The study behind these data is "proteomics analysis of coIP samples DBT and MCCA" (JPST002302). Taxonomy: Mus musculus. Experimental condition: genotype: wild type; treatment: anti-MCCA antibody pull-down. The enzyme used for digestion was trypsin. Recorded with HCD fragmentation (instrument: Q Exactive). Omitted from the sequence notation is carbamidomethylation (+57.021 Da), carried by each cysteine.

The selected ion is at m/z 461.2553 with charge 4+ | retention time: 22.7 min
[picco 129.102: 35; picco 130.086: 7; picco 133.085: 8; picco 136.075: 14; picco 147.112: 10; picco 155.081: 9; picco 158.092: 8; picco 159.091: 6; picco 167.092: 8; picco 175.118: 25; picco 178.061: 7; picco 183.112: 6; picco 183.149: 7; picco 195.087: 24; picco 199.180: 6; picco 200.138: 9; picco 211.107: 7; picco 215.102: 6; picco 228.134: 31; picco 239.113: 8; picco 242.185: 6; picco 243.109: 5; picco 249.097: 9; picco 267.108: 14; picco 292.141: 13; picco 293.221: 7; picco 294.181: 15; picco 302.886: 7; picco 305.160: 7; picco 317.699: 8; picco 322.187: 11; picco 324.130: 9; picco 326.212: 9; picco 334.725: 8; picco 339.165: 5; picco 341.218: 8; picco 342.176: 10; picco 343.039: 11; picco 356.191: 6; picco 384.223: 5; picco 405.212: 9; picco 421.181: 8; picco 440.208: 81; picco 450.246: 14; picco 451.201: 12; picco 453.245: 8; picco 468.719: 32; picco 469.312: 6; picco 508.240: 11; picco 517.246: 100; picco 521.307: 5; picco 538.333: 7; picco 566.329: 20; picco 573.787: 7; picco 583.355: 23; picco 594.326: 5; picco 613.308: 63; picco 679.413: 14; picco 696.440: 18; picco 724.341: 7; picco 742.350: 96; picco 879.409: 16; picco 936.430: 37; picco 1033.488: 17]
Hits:
1. LKVQNLLPGHEYQFR | 99%
Molecular formula: C85H132N24O22
Precursor mass error: -1.5 ppm
Explained intensity: 78%
Bond coverage: 12 of 14
Protein match: Titin (Ttn, A2ASS6)
Neutral mass: 1840.992 Da
Annotation: 136.08 is Imm-Y; 155.08 is PG internal; 158.09 is y1-NH3; 167.09 is GH-CO internal; 175.12 is y1; 195.09 is GH internal; 200.14 is VQ-CO internal; 228.13 is VQ internal; 239.11 is HE-CO internal; 242.19 is b2; 243.11 is QN internal; 249.10 is HE-H2O internal; 267.11 is HE internal; 292.14 is PGH internal; 305.16 is y2-NH3; 322.19 is y2; 324.13 is GHE internal; 341.22 is NLL internal; 342.18 is VQN internal; 356.19 is QNL internal; 421.18 is PGHE internal; 440.21 is y6^2+; 450.25 is y3; 468.72 is y7^2+; 469.31 is b4; 508.24 is y8-H2O^2+; 517.25 is y8^2+; 566.33 is b5-NH3; 573.79 is y9^2+; 583.36 is b5; 613.31 is y4; 679.41 is b6-NH3; 696.44 is b6; 724.34 is y5-H2O; 742.35 is y5; 879.41 is y6; 936.43 is y7; 1033.49 is y8